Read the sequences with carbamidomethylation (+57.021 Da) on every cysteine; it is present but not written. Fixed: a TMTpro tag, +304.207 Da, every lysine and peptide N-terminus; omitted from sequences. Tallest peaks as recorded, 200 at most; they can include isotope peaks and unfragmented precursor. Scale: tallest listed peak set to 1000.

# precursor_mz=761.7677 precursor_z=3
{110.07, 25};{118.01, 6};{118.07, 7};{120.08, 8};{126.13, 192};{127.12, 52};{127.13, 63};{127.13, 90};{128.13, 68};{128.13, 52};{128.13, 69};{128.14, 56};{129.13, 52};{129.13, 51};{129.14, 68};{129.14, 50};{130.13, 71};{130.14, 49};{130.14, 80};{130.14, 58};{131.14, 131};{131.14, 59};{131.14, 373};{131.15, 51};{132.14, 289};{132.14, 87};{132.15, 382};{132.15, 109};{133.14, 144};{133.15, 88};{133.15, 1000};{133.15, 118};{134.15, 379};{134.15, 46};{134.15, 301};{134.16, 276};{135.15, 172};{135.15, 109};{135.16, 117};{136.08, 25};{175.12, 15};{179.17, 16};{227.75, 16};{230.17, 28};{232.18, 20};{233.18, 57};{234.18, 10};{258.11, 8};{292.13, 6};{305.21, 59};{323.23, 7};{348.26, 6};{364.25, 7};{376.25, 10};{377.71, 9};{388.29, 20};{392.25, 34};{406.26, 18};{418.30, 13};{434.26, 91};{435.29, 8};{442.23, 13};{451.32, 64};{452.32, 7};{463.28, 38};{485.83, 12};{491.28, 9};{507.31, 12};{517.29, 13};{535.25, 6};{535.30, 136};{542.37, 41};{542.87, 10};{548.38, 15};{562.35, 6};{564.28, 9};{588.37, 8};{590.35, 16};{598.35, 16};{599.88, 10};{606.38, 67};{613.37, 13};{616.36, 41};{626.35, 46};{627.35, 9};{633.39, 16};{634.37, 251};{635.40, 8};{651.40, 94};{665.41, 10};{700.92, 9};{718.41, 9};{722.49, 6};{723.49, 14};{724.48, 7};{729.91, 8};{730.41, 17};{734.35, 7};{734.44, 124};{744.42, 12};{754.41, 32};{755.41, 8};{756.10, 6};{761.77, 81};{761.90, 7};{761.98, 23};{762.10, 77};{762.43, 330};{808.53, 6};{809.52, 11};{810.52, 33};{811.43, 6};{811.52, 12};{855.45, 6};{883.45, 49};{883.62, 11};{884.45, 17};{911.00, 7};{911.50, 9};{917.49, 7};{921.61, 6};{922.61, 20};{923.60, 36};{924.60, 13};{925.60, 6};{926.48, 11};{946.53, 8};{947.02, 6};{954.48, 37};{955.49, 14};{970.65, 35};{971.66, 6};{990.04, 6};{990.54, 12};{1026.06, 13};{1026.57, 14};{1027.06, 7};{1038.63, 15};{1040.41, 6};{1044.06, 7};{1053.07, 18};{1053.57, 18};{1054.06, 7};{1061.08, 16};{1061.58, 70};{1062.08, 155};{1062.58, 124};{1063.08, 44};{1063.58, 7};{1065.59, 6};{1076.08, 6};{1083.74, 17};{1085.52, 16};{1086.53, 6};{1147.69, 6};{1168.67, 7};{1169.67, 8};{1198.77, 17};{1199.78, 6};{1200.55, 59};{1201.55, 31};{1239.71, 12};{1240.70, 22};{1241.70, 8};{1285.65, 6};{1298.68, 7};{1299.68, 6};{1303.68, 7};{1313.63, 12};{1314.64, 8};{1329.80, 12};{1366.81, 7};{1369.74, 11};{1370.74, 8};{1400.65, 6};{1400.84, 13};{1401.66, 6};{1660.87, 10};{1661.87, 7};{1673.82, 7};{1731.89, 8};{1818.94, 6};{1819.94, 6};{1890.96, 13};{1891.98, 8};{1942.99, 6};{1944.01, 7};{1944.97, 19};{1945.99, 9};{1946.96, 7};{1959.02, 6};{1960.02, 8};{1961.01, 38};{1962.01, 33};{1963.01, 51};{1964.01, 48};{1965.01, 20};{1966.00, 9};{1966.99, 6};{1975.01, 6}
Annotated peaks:
ion	m/z
reporter	133.15
reporter	132.15
reporter	134.15
reporter	131.14
reporter	134.15
reporter	132.14
reporter	134.16
reporter	126.13
reporter	135.15
reporter	133.14
reporter	131.14
reporter	133.15
reporter	135.16
reporter	135.15
reporter	132.15
reporter	127.13
reporter	133.15
reporter	132.14
p^3	761.77
reporter	130.14
p^3 isotope	762.10
reporter	130.13
reporter	128.13
reporter	129.14
reporter	128.13
y(1)	451.32
reporter	127.13
reporter	131.14
b(8)	1200.55
cleaved tag	305.21
reporter	130.14
reporter	128.14
reporter	127.12
reporter	128.13
reporter	129.13
reporter	131.15
reporter	129.13
reporter	129.14
reporter	130.14
b(5)	883.45
b(3)	626.35
reporter	134.15
y(4)^2	542.37
b(2)	463.28
b(6)	954.48
y(3)	970.65
b(1)	392.25
b(4)	754.41
b(8) isotope	1201.55
imm. Y	136.08
y(4)	1083.74
b(5) isotope	884.45
y(5)	1198.77
b(7)	1085.52
a(3)	598.35
b(6) isotope	955.49
y(7)	1400.84
y(6)	1329.80
y(3)^2	485.83
b(9)	1313.63
y(2)	883.62
y(4)^2 isotope	542.87
y(5)^2	599.88
y(6)^2	665.41
y(7)^2	700.92
y(10)^2 isotope	911.50
b(3) isotope	627.35
b(4) isotope	755.41
b(9) isotope	1314.64
y(11)^2	946.53
a(2)	435.29
y(10)^2	911.00
y(1) isotope	452.32
a(1)	364.25
y(11)^2 isotope	947.02
a(9)	1285.65
a(5)	855.45
y(5) isotope	1199.78
p-NH3^3	756.10
b(7) isotope	1086.53
y(3) isotope	971.66
Best hit: SAYQEAMDISKK (99%)
PTMs: only the fixed ones | Calculated mass: 2282.2762 Da | Precursor error: +2.2 ppm | Bond coverage: 11 of 11 | Organism: Homo sapiens | Residues the ladder does not order: none

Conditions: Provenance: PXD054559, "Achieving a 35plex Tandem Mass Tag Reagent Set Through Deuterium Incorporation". The biological source of the sample is Homo sapiens. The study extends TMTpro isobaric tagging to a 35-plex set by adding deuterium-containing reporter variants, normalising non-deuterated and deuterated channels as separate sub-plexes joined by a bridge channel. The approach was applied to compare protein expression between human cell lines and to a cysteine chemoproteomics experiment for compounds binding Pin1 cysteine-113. Conditions of this sample: material: cells. Protease for the digest: trypsin. The experiment used HCD for fragmentation.